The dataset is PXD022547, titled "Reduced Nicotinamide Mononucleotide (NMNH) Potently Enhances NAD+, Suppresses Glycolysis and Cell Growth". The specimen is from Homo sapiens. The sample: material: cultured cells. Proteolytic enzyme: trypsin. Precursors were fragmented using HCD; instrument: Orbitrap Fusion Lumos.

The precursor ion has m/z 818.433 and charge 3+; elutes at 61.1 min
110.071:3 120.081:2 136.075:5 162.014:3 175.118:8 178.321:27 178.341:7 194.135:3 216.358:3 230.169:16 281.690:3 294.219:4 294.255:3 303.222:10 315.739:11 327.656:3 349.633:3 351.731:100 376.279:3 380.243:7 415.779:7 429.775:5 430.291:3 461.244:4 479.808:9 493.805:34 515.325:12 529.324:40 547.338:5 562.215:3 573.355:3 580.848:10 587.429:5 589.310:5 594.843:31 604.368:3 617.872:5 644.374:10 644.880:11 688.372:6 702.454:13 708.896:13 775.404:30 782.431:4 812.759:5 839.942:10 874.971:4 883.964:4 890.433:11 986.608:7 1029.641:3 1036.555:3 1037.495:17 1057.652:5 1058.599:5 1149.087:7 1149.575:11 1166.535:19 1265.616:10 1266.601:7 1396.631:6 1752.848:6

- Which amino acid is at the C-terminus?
  It is arginine (R).

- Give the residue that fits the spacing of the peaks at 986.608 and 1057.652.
  gap=71.044; residue=alanine (A); residue mass=71.037

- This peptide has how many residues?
  Peptide length = 18 residues.

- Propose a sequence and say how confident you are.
  [+229.1629]-K[+229.1629]N[+0.9840]GVQAMVEFDSVQSAQR (0.99)

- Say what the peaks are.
  y1 (175.12), y4 (461.24), y5 (589.31), y6 (688.37), y7 (775.40), y8 (890.43), y9 (1037.50), y10 (1166.54), y11 (1265.62), y12 (1396.63), b1 (587.43), b1^2 (294.22), b2 (702.45), b2^2 (351.73), b3^2 (380.24), b4^2 (429.78), b5 (986.61), b5^2 (493.81), b6 (1057.65), b6^2 (529.32), b7^2 (594.84), b8^2 (644.37), b9^2 (708.90), b10^2 (782.43), b11^2 (839.94), a6 (1029.64), parent-17^3 (812.76), F immonium (120.08), intact tag (230.17), b8^2 13C (644.88)

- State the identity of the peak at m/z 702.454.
  At m/z 702.454: b2, corresponding to the first 2 residues (KN), charge 1+.

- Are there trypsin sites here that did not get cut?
  1; cleavage was missed after K1.